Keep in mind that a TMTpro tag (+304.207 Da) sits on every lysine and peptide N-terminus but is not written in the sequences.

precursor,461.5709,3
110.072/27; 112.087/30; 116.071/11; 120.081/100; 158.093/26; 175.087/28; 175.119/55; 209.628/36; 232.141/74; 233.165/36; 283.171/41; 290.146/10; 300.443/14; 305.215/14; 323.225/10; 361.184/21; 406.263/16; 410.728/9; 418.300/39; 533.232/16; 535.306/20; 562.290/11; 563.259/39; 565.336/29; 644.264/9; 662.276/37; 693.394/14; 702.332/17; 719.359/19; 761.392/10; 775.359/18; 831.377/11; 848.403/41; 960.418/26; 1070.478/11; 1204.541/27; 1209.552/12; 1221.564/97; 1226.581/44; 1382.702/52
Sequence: TEERW(ox)EGR
Estimated confidence: 90%
Mods: oxidation on W5
Molecular formula: C52[13C]7H92N16[15N]2O20
Precursor mass error: -0.2 ppm
Explained intensity: 41%
Measured neutral mass: 1381.691 Da
Matched peaks:
112.087	imm R-NH3
158.093	y1-NH3
175.119	y1
232.141	y2
305.215	tag ion
361.184	y3
406.263	b1
410.728	b4^2
535.306	b2
563.259	y4
702.332	y5-NH3
719.359	y5
831.377	y6-NH3
848.403	y6
960.418	y7-NH3
1382.702	prec

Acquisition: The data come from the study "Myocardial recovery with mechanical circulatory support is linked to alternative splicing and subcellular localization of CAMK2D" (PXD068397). Species: Homo sapiens. The digesting enzyme was trypsin. Which instrument? Q Exactive HF-X. Multiply charged fragments may be listed at their singly charged m/z, since the data were charge-deconvoluted.